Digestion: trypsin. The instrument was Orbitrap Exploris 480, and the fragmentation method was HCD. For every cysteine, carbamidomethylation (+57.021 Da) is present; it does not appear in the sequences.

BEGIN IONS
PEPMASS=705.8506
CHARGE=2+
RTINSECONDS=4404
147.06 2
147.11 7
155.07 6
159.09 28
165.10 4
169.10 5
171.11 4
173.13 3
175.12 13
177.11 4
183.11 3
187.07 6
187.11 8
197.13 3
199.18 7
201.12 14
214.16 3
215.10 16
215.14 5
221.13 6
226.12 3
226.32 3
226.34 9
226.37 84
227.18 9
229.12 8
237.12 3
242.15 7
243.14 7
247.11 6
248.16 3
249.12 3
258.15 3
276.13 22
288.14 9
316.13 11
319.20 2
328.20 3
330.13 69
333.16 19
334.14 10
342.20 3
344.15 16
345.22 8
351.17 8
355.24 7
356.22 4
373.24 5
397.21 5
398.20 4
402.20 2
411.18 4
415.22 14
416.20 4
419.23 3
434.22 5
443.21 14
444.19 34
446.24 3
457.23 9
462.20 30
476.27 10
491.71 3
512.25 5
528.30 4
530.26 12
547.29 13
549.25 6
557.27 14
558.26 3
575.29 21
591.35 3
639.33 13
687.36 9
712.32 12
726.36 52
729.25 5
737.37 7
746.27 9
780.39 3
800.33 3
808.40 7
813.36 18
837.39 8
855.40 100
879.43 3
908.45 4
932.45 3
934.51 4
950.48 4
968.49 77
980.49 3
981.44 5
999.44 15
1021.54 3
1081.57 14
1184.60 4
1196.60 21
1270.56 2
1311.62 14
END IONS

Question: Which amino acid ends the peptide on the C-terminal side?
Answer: Residue: arginine (R).

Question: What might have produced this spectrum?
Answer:
#1 VDDLLESYMGIR (99%)

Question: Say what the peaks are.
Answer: 175.12 y1; 345.22 y3; 476.27 y4; 639.33 y5; 726.36 y6; 855.40 y7; 968.49 y8; 1081.57 y9; 1196.60 y10; 1311.62 y11; 215.10 b2; 330.13 b3; 443.21 b4; 328.20 y3-NH3; 837.39 y7-H2O; 950.48 y8-H2O; 187.11 a2; 415.22 a4; 342.20 internal-DLL; 344.15 internal-DDL; 356.22 internal-LLE; 457.23 internal-DDLL

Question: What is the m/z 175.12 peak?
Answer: Assignment for m/z 175.12: y1, i.e. the last residue (R), charge 1+.